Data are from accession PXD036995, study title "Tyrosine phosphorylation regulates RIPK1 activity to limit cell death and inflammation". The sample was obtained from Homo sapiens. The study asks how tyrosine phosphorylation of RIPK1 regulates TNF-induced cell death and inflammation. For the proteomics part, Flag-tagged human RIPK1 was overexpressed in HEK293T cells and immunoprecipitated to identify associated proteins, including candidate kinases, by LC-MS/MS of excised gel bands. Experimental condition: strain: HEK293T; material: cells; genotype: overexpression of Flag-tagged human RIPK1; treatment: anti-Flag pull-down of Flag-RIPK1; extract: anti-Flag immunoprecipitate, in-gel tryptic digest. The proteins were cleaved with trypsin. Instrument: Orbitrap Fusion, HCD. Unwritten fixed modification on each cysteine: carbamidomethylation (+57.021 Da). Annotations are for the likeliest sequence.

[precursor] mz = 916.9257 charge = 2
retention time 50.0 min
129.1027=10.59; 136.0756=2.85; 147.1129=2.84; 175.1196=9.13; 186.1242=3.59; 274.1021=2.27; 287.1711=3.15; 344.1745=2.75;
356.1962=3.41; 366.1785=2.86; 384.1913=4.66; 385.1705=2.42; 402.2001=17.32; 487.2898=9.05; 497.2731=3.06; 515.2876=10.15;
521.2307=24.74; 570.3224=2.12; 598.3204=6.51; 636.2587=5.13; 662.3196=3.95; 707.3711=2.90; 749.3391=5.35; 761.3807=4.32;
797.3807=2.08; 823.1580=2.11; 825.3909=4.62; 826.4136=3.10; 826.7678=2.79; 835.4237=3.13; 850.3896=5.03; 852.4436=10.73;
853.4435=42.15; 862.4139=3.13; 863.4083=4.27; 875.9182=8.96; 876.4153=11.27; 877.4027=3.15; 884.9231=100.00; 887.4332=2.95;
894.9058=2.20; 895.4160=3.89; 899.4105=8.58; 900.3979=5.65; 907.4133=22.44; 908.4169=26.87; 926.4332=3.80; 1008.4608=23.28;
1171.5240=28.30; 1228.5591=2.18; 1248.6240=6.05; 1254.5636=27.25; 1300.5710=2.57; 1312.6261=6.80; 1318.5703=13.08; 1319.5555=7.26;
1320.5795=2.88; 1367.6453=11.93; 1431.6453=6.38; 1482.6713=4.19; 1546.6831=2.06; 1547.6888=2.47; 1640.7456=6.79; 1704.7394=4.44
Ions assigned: {"prec-CH4SO²⁺": 884.9231, "y9": 1171.5240, "y10-CH4SO": 1254.5636, "prec-NH3²⁺": 908.4169, "y3": 521.2307, "y8": 1008.4608, "y7": 907.4133, "b4": 402.2001, "y10": 1318.5703, "y11-CH4SO": 1367.6453, "b5": 515.2876, "y1": 175.1196, "a5": 487.2898, "b12": 1312.6261, "y14-CH4SO": 1640.7456, "b6-CH4SO": 598.3204, "y11": 1431.6453, "b12-CH4SO": 1248.6240, "y5": 749.3391, "y4": 636.2587, "y6": 850.3896, "b4-H2O": 384.1913, "b7": 825.3909, "y14": 1704.7394, "b7-CH4SO": 761.3807, "y12-CH4SO": 1482.6713, "b6": 662.3196, "b8": 926.4332, "b2": 186.1242, "b3": 287.1711, "b5-H2O": 497.2731, "immonium Y": 136.0756, "y2-NH3": 344.1745, "y12 M+1": 1547.6888, "b4-NH3": 385.1705, "int(GTD)": 274.1021, "y12": 1546.6831}
Proposed peptides:
  KGTDIM(+15.99)YTGTLDCWR [99%]
Mods: oxidation on M6; Calculated mass: 1831.8233 Da; Precursor error: +7.4 ppm; Share of listed intensity explained: 73%; Cleavages seen: 13 of 14; Source protein: ADP/ATP translocase 2 (SLC25A5, P05141); Taxon: Homo sapiens; Measured neutral mass: 1831.837 Da